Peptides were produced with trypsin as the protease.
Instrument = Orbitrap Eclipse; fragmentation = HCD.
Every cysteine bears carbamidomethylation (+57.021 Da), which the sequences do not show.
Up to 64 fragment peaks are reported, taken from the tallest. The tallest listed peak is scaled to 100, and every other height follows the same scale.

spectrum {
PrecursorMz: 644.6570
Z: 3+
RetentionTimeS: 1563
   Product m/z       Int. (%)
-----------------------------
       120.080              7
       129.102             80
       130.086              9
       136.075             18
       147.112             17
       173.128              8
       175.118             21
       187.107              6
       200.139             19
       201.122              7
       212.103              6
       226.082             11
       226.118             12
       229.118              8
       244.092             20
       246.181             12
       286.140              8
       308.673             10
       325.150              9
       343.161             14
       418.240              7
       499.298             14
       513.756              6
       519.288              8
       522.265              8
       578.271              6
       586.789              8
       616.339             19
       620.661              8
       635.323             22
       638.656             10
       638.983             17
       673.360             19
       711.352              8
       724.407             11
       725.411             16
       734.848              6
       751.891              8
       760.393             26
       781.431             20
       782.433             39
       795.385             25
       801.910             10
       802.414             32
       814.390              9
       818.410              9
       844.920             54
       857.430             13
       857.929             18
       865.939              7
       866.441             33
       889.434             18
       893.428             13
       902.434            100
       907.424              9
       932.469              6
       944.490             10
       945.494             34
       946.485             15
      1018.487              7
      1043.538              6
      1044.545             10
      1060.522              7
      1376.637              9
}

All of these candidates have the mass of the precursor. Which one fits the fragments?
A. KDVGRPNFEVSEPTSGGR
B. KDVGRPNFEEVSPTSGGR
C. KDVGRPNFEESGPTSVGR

Pick C, KDVGRPNFEESGPTSVGR.

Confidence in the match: firm, 99%
What each peak is: 175.12: y(1), 418.24: y(4), 519.29: y(5), 616.34: y(6), 308.67: y(6)++, 673.36: y(7), 760.39: y(8), 889.43: y(9), 1018.49: y(10), 1376.64: y(13), 795.39: y(15)++, 844.92: y(16)++, 902.43: y(17)++, 522.27: b(9)++, 586.79: b(10)++, 893.43: y(17)-H2O++, 226.12: b(2)-H2O, 513.76: b(9)-NH3++, 578.27: b(10)-NH3++, 638.66: precursor-H2O+++, 638.98: precursor-NH3+++, 286.14: int(PTS), 343.16: int(SGPT), 120.08: imm F